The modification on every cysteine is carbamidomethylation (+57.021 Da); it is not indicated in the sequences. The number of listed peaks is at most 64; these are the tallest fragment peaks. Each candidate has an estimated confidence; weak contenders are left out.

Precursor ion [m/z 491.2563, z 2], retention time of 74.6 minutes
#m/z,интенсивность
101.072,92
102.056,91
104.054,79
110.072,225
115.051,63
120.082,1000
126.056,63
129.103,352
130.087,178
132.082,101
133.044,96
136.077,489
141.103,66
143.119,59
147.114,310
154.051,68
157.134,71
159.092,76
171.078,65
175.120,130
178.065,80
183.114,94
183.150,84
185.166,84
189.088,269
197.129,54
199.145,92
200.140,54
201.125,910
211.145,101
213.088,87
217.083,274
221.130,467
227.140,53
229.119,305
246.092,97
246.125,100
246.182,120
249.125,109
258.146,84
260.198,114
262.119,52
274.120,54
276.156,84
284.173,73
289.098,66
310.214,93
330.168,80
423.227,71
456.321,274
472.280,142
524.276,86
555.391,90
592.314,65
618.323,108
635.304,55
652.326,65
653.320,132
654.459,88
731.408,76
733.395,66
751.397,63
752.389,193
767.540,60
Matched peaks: 102.056: imm. E | 120.082: imm. F | 129.103: y1-H2O | 130.087: y1-NH3 | 147.114: y1 | 201.125: a2 | 229.119: b2 | 258.146: y2-H2O | 276.156: y2 | 330.168: int. VET | 423.227: y3 | 524.276: y4 | 635.304: y5-H2O | 653.320: y5 | 752.389: y6
Proposed peptides:
#1 DLVETFEK via the M+1 peak	probable
#2 TFFNPDLK	outside chance
Modified residues: none | Calculated monoisotopic mass: 979.4862 Da | Matched intensity: 42% | Cleavages seen: 6 of 7 | Observed mass: 980.498 Da (M+1 peak) | Stretches of unproven order: D1-L2

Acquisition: Source organism: Candida albicans. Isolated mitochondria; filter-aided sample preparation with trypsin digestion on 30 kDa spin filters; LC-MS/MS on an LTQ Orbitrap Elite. Enzyme: trypsin. Acquired on LTQ Orbitrap Elite with HCD.